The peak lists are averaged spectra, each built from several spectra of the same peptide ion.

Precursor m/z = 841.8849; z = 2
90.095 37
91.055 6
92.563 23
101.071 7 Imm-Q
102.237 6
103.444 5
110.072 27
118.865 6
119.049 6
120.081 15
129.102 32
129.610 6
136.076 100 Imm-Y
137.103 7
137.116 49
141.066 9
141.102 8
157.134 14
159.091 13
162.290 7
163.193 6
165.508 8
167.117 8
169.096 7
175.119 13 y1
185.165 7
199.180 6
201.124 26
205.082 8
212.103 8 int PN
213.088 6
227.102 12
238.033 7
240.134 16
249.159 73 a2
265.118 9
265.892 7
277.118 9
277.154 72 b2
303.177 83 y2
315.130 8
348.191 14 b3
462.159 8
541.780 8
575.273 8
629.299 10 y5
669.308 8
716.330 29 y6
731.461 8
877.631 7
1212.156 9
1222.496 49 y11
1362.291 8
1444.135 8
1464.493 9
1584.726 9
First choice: YLAIGC(+57.02)SCVSPNDQR
Reliability: almost certain
Mods: carbamidomethylation on C6
Explained intensity: 47%
Backbone bonds with an ion: 7 of 14
Species: Escherichia coli

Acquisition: Derived from Escherichia coli. Fragmentation type: HCD.